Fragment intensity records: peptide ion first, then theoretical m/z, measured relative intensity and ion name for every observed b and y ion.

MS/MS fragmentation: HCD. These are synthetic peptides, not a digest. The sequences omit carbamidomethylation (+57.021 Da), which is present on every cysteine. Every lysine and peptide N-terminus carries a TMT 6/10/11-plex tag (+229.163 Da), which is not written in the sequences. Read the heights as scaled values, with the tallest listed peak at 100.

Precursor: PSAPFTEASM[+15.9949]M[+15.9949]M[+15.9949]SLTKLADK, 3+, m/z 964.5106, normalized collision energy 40
376.276 100 y1
414.255 52 b2
485.292 78 b3
491.303 15 y2
516.845 12 y5 2+
562.340 25 y3
567.368 4 y6 2+
623.910 13 y7 2+
667.426 9 y8 2+
675.424 22 y4
729.413 23 b5
830.461 15 b6
931.495 12 y12 2+
959.504 26 b7
1030.541 16 b8
1031.535 7 y14 2+
1032.682 7 y5
1117.573 13 b9
1133.729 10 y6

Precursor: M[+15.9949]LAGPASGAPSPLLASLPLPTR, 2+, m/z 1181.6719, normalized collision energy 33
175.119 16 y1
373.219 38 y3
377.206 71 b1
486.303 4 y4
490.290 55 b2
561.327 95 b3
583.356 80 y5
618.348 59 b4
696.440 16 y6
783.472 27 y7
786.438 27 b6
854.509 25 y8
873.001 8 y18 2+
873.470 29 b7
901.512 6 y19 2+
930.492 17 b8
967.594 10 y9
1001.529 53 b9
1177.730 20 y11
1185.614 8 b11
1264.762 4 y12
1361.815 100 y13
1432.852 10 y14
1489.874 37 y15
1576.906 22 y16
1744.996 29 y18
1802.017 32 y19
1873.054 9 y20
1986.138 4 y21

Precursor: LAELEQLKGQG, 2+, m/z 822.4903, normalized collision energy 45
204.098 1 y2
343.254 90 b1
414.291 63 b2
543.334 100 b3
618.377 21 y4
651.367 1 y10 2+
656.418 34 b4
692.434 1 b8 2+
731.461 9 y5
785.461 40 b5
859.520 3 y6
913.519 24 b6
988.562 1 y7
1026.603 4 b7
1101.646 1 y8

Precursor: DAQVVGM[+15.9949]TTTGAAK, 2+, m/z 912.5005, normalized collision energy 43
345.197 55 b1
376.276 38 y1
416.234 42 b2
447.313 23 y2
518.350 8 y3
544.293 100 b3
575.371 21 y4
643.361 38 b4
676.419 12 y5
742.430 13 b5
777.467 15 y6
799.451 9 b6
878.514 5 y7

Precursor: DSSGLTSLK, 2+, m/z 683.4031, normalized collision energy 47
345.197 100 b1
376.276 89 y1
432.229 36 b2
489.360 24 y2
519.261 37 b3
576.283 78 b4
576.392 28 y3
677.440 18 y4
689.367 38 b5
790.414 21 b6
847.545 3 y6
877.446 14 b7
934.577 5 y7
990.531 2 b8
1021.609 4 y8

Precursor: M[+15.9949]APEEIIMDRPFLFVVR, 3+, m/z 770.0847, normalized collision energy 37
175.119 100 y1
274.187 7 y2
373.256 6 y3
377.206 8 b1
439.268 5 y7 2+
448.243 8 b2
517.319 89 y8 2+
520.324 8 y4
545.295 1 b3
574.832 6 y9 2+
633.408 8 y5
640.353 2 y10 2+
674.338 5 b4
696.895 3 y11 2+
716.362 5 b10 2+
753.437 19 y12 2+
780.477 7 y6
803.381 12 b5
817.958 11 y13 2+
838.423 5 b12 2+
877.529 72 y7
882.479 4 y14 2+
894.965 10 b13 2+
916.465 9 b6
931.006 36 y15 2+
966.524 30 y16 2+
968.499 11 b14 2+
1018.033 6 b15 2+
1029.549 2 b7
1033.630 9 y8
1067.568 5 b16 2+
1275.616 2 b9